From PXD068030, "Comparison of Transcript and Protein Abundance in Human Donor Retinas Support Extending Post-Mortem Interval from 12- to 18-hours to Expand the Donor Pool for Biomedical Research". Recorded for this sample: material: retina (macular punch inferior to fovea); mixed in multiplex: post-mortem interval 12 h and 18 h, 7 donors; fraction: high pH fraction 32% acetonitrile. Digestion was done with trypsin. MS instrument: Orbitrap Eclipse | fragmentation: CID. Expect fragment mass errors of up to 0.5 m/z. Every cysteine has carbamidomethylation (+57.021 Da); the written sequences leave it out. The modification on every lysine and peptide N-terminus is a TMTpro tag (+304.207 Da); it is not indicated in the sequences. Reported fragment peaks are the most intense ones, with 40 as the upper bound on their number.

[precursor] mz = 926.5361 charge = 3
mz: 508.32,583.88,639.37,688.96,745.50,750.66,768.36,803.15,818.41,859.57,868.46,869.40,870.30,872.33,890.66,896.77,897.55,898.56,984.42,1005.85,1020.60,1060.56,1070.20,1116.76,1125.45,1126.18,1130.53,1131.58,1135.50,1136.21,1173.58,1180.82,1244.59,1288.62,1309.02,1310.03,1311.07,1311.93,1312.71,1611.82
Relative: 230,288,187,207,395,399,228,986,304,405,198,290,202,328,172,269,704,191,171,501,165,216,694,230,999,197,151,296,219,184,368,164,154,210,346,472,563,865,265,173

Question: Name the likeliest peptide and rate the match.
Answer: LQSTKPIIDLYEEMGK
ID confidence: secure, 99%

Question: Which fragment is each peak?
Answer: y2 (508.32); b5++ (583.88); y3 (639.37); b7++ (688.96); b8++ (745.50); y4 (768.36); b9++ (803.15); b10++ (859.57); y5 (897.55); y5 iso1 (898.56); b12++ (1005.85); y6 (1060.56); b13++ (1070.20); y14++ (1116.76); b14++ (1135.50); y7 (1173.58); y15++ (1180.82); y8 (1288.62); y11 (1611.82)

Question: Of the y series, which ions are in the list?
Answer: y2, y3, y4, y5, y6, y7, y8, y11, y14 and y15.

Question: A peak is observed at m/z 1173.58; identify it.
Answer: m/z 1173.58, ion y7, the last 7 residues (LYEEMGK), charge 1+.